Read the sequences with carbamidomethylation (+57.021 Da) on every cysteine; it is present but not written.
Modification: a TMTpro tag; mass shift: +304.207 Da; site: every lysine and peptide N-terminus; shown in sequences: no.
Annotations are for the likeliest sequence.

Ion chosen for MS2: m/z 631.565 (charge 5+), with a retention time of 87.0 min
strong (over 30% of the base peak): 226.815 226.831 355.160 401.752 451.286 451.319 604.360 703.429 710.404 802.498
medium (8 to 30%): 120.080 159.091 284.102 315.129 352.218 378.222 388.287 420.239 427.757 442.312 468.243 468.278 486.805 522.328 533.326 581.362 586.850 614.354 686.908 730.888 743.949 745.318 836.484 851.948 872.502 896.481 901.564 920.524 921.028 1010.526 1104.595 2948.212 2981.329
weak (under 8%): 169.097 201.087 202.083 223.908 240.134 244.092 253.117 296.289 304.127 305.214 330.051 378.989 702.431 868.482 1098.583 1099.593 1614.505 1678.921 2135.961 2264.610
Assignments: y1 = 451.319 | y2²⁺ = 442.312 | y3²⁺ = 522.328 | y4²⁺ = 586.850 | y6²⁺ = 686.908 | y9²⁺ = 836.484 | y11²⁺ = 920.524 | b1 = 420.239 | b2 = 533.326 | b3 = 604.360 | b4 = 703.429 | b5 = 802.498 | b6 = 901.564 | internal-PAA = 240.134 | internal-AEN = 315.129 | internal-PAAD = 355.160 | internal-PAADI = 468.243 | intact tag = 305.214 | y11²⁺ M+1 = 921.028
Plausible peptides:
1. DIAVVVAENVPAADILSECKK (99%)
Mods: only the fixed ones | Elemental formula: C121[13C]21H240N28[15N]6O42S | Bonds covered: 13 of 20 | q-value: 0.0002 | Precursor neutral mass: 3152.789 Da | Order not shown by the fragments: A7-V10, P11-A12, A13-I15, L16-S17

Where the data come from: Cleavage enzyme: trypsin. MS used: Orbitrap Fusion Lumos.